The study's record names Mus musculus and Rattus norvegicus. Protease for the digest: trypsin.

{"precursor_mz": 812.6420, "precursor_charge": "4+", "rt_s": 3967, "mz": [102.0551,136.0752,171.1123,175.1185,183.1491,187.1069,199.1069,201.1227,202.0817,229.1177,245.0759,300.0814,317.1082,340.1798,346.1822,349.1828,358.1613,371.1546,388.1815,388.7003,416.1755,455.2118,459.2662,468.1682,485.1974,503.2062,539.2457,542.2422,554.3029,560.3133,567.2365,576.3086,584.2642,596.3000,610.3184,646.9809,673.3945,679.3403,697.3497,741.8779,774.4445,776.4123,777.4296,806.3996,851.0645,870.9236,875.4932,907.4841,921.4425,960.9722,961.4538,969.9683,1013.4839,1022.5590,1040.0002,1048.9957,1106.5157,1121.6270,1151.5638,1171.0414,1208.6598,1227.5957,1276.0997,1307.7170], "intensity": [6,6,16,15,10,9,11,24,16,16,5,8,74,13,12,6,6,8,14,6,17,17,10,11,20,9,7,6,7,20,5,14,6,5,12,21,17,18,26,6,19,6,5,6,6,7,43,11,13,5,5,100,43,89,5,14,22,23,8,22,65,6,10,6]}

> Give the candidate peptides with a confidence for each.
TPPSNLSPIEDASPTEELRQAAEMEELHR 99%

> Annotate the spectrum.
969.9683 (y16++) | 1013.4839 (y17++) | 697.3497 (b7+) | 1106.5157 (y19++) | 1171.0414 (y20++) | 646.9809 (y16+++) | 679.3403 (b7-H2O+) | 455.2118 (internal-PIED) | 171.1123 (a2+) | 175.1185 (y1+) | 1048.9957 (y18++) | 921.4425 (y15++) | 340.1798 (internal-PIE) | 610.3184 (b6+) | 907.4841 (b9+) | 199.1069 (b2+) | 1276.0997 (y22++) | 1151.5638 (b11+) | 371.1546 (internal-DASP) | 554.3029 (y4+) | 870.9236 (y14++) | 741.8779 (y12++) | 806.3996 (y13++) | 358.1613 (internal-IED) | 851.0645 (y22+++) | 102.0551 (immonium E) | 1040.0002 (y18-H2O++) | 960.9722 (y16-H2O++) | 961.4538 (y16-NH3++) | 596.3000 (internal-PPSNLS)
Likely interfering peptide: SNDVSVFTTLTINGR/2 at m/z 812.42, with 202.0817 (b2+) | 317.1082 (b3+) | 346.1822 (y3+) | 416.1755 (b4+) | 459.2662 (y4+) | 503.2062 (b5+) | 560.3133 (y5+) | 673.3945 (y6+) | 774.4445 (y7+) | 875.4932 (y8+) | 1022.5590 (y9+) | 1121.6270 (y10+) | 1208.6598 (y11+) | 1307.7170 (y12+)